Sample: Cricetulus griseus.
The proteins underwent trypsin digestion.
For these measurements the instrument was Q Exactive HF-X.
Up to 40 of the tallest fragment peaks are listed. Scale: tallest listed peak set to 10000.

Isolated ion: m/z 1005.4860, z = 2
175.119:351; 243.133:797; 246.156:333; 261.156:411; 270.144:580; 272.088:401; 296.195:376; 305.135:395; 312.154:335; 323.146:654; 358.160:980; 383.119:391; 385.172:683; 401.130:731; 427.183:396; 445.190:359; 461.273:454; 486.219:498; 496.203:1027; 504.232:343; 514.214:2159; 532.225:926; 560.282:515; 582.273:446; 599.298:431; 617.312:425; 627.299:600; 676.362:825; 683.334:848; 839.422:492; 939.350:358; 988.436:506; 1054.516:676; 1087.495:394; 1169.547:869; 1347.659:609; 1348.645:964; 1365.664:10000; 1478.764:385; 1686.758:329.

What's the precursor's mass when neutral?
Computed: 2008.957 Da. Method: (m/z − 1.00728) × 2.

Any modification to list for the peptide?
Yes. Modification list: deamidation on N3 and deamidation on N9.

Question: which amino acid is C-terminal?
Lysine (K).

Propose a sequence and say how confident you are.
IEN(+0.98)SSIPVN(+0.98)NTYSQTVNK
How sure: fairly confident

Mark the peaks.
243.133 is b2; 261.156 is y2; 312.154 is int(PVN(+0.98)); 358.160 is b3; 427.183 is b4-H2O; 445.190 is b4; 461.273 is y4; 504.232 is a5; 514.214 is b5-H2O; 532.225 is b5; 627.299 is b6-H2O; 676.362 is y6; 683.334 is y12^2; 839.422 is y7; 1054.516 is y9; 1169.547 is y10; 1347.659 is y12-H2O; 1348.645 is y12-NH3; 1365.664 is y12; 1478.764 is y13

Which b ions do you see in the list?
b2, b3, b4 and b5.

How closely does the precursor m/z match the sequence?
Compared with the calculated m/z (1005.4867), the error amounts to -0.7 ppm.